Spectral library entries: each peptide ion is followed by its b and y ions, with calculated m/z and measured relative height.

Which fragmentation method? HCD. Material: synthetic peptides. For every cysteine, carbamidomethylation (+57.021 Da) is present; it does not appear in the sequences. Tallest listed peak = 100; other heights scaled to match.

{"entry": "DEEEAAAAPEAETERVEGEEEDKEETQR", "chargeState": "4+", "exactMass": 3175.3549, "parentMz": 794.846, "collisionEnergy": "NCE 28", "peaks": {"175.119": [2, "y1"], "245.077": [23, "b2"], "374.119": [15, "b3"], "395.706": [3, "y6²⁺"], "404.225": [2, "y3"], "453.220": [2, "y7²⁺"], "503.162": [9, "b4"], "517.741": [1, "y8²⁺"], "533.268": [2, "y4"], "574.199": [8, "b5"], "582.262": [2, "y9²⁺"], "645.236": [6, "b6"], "662.310": [3, "y5"], "675.294": [4, "y11²⁺"], "716.273": [6, "b7"], "721.993": [2, "y18³⁺"], "765.007": [1, "y19³⁺"], "787.310": [3, "b8"], "797.358": [100, "y20³⁺"], "821.037": [51, "y21³⁺"], "844.716": [43, "y22³⁺"], "868.395": [38, "y23³⁺"], "892.074": [25, "y24³⁺"], "905.432": [1, "y7"], "935.088": [8, "y25³⁺"], "978.102": [3, "y26³⁺"], "982.446": [3, "y16²⁺"], "1046.967": [2, "y17²⁺"], "1082.485": [4, "y18²⁺"], "1147.007": [4, "y19²⁺"], "1195.533": [22, "y20²⁺"], "1231.052": [4, "y21²⁺"]}}

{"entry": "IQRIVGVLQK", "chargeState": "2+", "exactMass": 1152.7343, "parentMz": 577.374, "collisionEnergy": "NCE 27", "peaks": {"147.113": [46, "y1"], "242.150": [19, "b2"], "275.171": [32, "y2"], "383.750": [14, "b7²⁺"], "388.255": [31, "y3"], "398.251": [10, "b3"], "440.292": [9, "b8²⁺"], "456.803": [2, "y8²⁺"], "487.324": [2, "y4"], "504.322": [10, "b9²⁺"], "511.335": [7, "b4"], "520.832": [7, "y9²⁺"], "544.345": [16, "y5"], "610.404": [29, "b5"], "643.414": [6, "y6"], "667.425": [8, "b6"], "756.498": [7, "y7"], "766.493": [75, "b7"], "879.577": [100, "b8"], "912.599": [4, "y8"], "1007.636": [67, "b9"]}}

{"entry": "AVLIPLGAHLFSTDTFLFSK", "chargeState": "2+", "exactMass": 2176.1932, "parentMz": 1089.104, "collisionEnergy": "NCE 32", "peaks": {"147.113": [4, "y1"], "171.113": [29, "b2"], "234.145": [13, "y2"], "284.197": [100, "b3"], "381.213": [14, "y3"], "397.281": [9, "b4"], "494.297": [6, "y4"], "641.366": [2, "y5"], "721.869": [3, "y12²⁺"], "735.476": [2, "b8"], "742.413": [7, "y6"], "757.388": [1, "y13²⁺"], "768.925": [1, "b15²⁺"], "785.899": [4, "y14²⁺"], "842.441": [2, "y15²⁺"], "857.440": [2, "y7"], "872.535": [5, "b9"], "890.967": [42, "y16²⁺"], "947.509": [6, "y17²⁺"], "958.488": [2, "y8"], "985.619": [3, "b10"], "1004.051": [2, "y18²⁺"], "1045.520": [7, "y9"], "1132.688": [2, "b11"], "1192.589": [11, "y10"], "1305.672": [6, "y11"], "1435.794": [2, "b14"], "1442.731": [7, "y12"], "1513.769": [2, "y13"], "1570.790": [3, "y14"], "1683.874": [2, "y15"], "1683.911": [2, "b16"], "1780.927": [11, "y16"], "1796.995": [1, "b17"]}}